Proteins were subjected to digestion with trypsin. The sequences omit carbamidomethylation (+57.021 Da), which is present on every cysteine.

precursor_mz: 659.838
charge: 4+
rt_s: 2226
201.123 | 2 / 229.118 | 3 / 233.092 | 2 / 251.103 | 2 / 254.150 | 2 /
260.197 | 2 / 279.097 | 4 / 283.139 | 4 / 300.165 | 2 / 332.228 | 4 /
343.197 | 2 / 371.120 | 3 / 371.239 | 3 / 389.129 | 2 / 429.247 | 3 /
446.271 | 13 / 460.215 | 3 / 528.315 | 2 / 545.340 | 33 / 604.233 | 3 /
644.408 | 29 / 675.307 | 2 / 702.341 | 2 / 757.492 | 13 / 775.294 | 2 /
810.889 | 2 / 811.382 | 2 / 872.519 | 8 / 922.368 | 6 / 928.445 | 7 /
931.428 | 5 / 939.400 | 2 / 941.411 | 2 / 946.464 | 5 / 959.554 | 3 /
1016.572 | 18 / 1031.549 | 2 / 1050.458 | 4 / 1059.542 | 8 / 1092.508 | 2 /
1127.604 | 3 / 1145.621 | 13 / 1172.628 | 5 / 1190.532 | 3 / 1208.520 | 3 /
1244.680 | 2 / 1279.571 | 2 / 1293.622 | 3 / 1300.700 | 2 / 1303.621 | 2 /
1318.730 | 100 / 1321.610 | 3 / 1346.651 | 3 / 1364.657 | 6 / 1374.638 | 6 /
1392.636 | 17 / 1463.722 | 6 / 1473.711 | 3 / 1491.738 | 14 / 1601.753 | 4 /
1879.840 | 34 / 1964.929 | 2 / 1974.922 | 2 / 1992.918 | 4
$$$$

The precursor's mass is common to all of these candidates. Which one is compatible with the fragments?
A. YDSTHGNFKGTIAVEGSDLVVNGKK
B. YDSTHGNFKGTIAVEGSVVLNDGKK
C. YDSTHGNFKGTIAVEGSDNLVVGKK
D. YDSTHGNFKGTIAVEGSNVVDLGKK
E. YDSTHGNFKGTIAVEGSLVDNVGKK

Answer: A, YDSTHGNFKGTIAVEGSDLVVNGKK. Compare the matched b and y ions: 22 for A, 16 for B, 18 for C, 16 for D and 17 for E.

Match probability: 99%
Peak annotations: [(332.23, "y3"), (446.27, "y4"), (545.34, "y5"), (644.41, "y6"), (757.49, "y7"), (872.52, "y8"), (959.55, "y9"), (1016.57, "y10"), (1145.62, "y11"), (1244.68, "y12"), (279.10, "b2"), (604.23, "b5"), (775.29, "b7"), (922.37, "b8"), (1050.46, "b9"), (1208.52, "b11"), (1321.61, "b12"), (1392.64, "b13"), (1491.74, "b14"), (810.89, "b15^2"), (1879.84, "b18"), (1992.92, "b19"), (429.25, "y4-NH3"), (528.32, "y5-NH3"), (1127.60, "y11-H2O"), (1190.53, "b11-H2O"), (1303.62, "b12-H2O"), (1374.64, "b13-H2O"), (1473.71, "b14-H2O"), (931.43, "b18-H2O^2"), (1974.92, "b19-H2O"), (251.10, "a2"), (1293.62, "a12"), (1364.66, "a13"), (1463.72, "a14"), (1964.93, "a19"), (201.12, "int. VE-CO"), (229.12, "int. VE"), (300.17, "int. NGK"), (343.20, "int. GTIA"), (389.13, "int. EGSD")]